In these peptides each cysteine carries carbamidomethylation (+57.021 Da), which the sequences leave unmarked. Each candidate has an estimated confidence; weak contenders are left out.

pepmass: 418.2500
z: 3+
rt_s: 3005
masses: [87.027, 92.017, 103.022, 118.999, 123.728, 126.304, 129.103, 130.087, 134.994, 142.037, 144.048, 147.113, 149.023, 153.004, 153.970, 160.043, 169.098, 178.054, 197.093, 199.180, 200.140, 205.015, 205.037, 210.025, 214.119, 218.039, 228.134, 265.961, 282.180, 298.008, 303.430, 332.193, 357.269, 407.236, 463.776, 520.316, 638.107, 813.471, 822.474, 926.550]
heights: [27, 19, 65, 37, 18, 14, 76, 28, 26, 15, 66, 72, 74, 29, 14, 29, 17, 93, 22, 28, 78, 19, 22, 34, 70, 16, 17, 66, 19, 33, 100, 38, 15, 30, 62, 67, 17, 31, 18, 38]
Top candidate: VNILIRPDGQK
Chance of being right: 99%
Modified residues: none
Chemical formula: C55H97N17O16
Theoretical neutral mass: 1251.7299 Da
Mass error: -1.4 ppm
Explained intensity: 34%
Cleavages seen: 5 of 10
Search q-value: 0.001
Protein's organism: Drosophila virilis
Order taken from the database: V1-N2, I5-D8, G9-Q10
Peak annotations: 129.103 -> y1-H2O; 147.113 -> y1; 214.119 -> b2; 520.316 -> y9(2+); 463.776 -> y8(2+); 332.193 -> y3; 926.550 -> y8; 813.471 -> y7; 407.236 -> y7(2+); 130.087 -> y1-NH3; 197.093 -> b2-NH3

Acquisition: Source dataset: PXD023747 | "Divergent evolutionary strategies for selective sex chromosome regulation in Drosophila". The sample under study is from Drosophila virilis. The sample: treatment: FLAG pull-down of MSL2vir-FLAG; extract: anti-FLAG affinity purification, on-bead tryptic digest. Cleaved with trypsin. Instrument and fragmentation method: Q Exactive HF, HCD.